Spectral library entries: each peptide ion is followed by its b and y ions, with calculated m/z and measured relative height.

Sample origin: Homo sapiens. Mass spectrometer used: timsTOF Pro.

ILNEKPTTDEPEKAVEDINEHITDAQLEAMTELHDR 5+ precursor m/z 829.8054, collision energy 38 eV
227.175 34 b2
270.648 38 y4²⁺
290.146 33 y2
335.169 57 y5²⁺
341.218 40 b3
385.693 21 y6²⁺
427.205 43 y3
451.213 72 y7²⁺
470.261 15 b4
486.732 26 y8²⁺
540.289 100 y4
551.253 39 y9²⁺
598.356 53 b5
607.795 43 y10²⁺
619.817 21 b11²⁺
669.331 57 y5
684.338 16 b12²⁺
695.409 13 b6
748.386 23 b13²⁺
770.379 72 y6
783.904 13 b14²⁺
796.456 11 b7
815.380 34 y14²⁺
833.438 25 b15²⁺
871.923 20 y15²⁺
897.504 27 b8
897.960 25 b16²⁺
901.420 34 y7
940.452 18 y16²⁺
955.473 11 b17²⁺
972.457 51 y8
1004.973 12 y17²⁺
1012.015 22 b18²⁺
1012.531 20 b9
1061.995 12 y18²⁺
1101.499 31 y9
1133.558 50 b20²⁺
1141.573 19 b10
1202.087 29 b21²⁺
1214.583 14 y10
1240.572 12 y21²⁺
1258.629 16 b22²⁺
1325.624 6 y23²⁺
1366.667 16 b24²⁺
1389.672 11 y24²⁺
1495.764 6 b13

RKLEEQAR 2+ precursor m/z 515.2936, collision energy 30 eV
374.215 100 y3
503.257 100 y4
527.330 57 b4
632.300 96 y5
656.373 98 b5
745.384 83 y6
784.431 49 b6
855.468 64 b7
873.479 21 y7

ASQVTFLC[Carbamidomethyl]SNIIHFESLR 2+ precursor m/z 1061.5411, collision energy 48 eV
287.135 100 b3
288.203 42 y2
375.235 29 y3
386.203 93 b4
487.251 55 b5
504.278 90 y4
634.320 13 b6
651.346 54 y5
747.404 26 b7
788.405 59 y6
901.489 60 y7
1014.573 12 y8
1128.616 11 y9
1215.648 43 y10
1221.593 33 b11
1334.677 12 b12
1375.679 43 y11
1488.763 13 y12
1635.831 34 y13

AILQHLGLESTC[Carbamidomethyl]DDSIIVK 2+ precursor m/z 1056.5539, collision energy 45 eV
359.265 67 y3
563.330 33 b5
674.408 18 y6
676.414 55 b6
733.436 100 b7
975.562 83 b9
1050.514 20 y9
1062.594 17 b10
1266.588 35 y11

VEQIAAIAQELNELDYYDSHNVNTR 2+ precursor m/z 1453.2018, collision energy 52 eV
390.210 100 y3
489.278 27 y4
541.298 70 b5
603.321 85 y5
612.335 53 b6
725.419 21 b7
796.456 77 b8
827.412 89 y7
942.439 77 y8
1053.557 15 b10
1268.565 14 y10
1496.676 38 y12

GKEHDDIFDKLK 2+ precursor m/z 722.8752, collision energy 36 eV
260.197 39 y2
388.292 58 y3
452.225 30 b4
503.319 60 y4
567.252 37 b5
650.387 31 y5
682.279 29 b6
763.471 49 y6
878.498 34 y7
942.432 12 b8
993.525 12 y8
1057.458 13 b9
1130.584 12 y9
1298.638 100 b11

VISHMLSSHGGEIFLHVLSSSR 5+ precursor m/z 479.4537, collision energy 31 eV
436.215 100 y4
496.753 23 b9²⁺
549.299 31 y5
618.296 14 b12²⁺
648.367 74 y6
785.426 24 y7
813.423 28 y15²⁺
898.510 12 y8